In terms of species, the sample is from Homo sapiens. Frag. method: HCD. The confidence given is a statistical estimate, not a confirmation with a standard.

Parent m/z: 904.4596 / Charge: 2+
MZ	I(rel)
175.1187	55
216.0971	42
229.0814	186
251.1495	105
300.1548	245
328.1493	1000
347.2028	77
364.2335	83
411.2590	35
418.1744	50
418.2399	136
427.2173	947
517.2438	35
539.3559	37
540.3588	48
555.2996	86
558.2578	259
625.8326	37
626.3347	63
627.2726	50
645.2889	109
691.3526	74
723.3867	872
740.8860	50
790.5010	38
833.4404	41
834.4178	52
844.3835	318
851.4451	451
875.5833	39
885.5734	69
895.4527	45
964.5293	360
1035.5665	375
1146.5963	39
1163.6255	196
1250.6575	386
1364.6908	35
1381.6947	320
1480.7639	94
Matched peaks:
175.12	y1 +R
347.20	y3 +TA
418.24	y4 +A
555.30	y5 +H
626.33	y6 +A
723.39	y7 +P
851.45	y8 +Q
964.53	y9 +I
1035.57	y10 +A
1163.63	y11 +Q
1250.66	y12 +S
625.83	y12(2+)
1381.69	y13 +M
691.35	y13(2+)
1480.76	y14 +V
740.89	y14(2+)
229.08	b2 +(+42.01)-GE
328.15	b3 +V
427.22	b4 +V
558.26	b5 +M
645.29	b6 +S
844.38	b8 +QA
833.44	y8-H2O
834.42	y8-NH3
1146.60	y11-NH3
627.27	b6-H2O
300.15	a3
895.45	p-H2O(2+)
216.10	internal-SQ
418.17	internal-MSQA
Putative peptide: (+42.01)-GEVVMSQAIQPAHATAR
ID confidence: 99%
Next best: none close
Chemical formula: C76H126N24O25S; Theoretical neutral mass: 1806.9047 Da; Bonds covered: 14 of 16; Taxon: Homo sapiens